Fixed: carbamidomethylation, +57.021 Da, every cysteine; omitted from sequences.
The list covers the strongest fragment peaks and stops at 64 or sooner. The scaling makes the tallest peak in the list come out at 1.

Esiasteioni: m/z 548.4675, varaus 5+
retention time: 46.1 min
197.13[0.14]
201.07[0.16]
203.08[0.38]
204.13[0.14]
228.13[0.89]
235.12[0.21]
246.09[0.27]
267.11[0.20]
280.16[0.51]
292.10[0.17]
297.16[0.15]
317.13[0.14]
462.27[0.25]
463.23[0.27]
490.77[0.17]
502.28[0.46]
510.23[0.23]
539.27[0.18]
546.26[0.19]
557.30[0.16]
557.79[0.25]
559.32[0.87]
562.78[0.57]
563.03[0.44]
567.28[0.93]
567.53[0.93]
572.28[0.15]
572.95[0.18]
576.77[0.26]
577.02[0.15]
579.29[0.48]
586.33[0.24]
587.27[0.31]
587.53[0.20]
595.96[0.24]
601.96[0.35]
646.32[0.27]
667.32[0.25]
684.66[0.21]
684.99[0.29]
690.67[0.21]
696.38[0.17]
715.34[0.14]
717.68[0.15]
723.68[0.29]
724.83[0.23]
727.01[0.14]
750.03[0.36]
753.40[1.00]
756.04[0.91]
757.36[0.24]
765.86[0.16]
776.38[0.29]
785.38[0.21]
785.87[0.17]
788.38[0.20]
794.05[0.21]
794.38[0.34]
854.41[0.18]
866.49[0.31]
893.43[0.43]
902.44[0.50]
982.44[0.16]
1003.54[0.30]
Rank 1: GVAM[Oxidation]NPVEHPHGGGNHQHIGHPSTVR (confidence 65%); GVAMNPVEHPHGGGNH[Oxidation]QHIGHPSTVR (confidence 20%); none of these (confidence 15%)
The fragments leave the site open.
From protein: Large ribosomal subunit protein uL2 (NEMVEDRAFT_v1g234970, A7S5T9)
Taxon: Nematostella vectensis
Neutral mass: 2737.301 Da
Identified fragments for the leading candidate: y4 at 462.27; y5 at 559.32; y5++ at 280.16; y6 at 696.38; y7 at 753.40; y8 at 866.49; y9 at 1003.54; y9++ at 502.28; b3 at 228.13; y10-H2O++ at 557.30; y10-NH3++ at 557.79; b7-H2O at 667.32; internal PVEH at 463.23

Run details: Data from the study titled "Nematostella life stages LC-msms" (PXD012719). Species: Nematostella vectensis. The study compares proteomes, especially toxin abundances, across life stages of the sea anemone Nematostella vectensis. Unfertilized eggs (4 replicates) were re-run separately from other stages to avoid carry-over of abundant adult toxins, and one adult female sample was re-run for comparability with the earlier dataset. For digestion, trypsin was used. Precursors were fragmented using HCD; instrument: Q Exactive.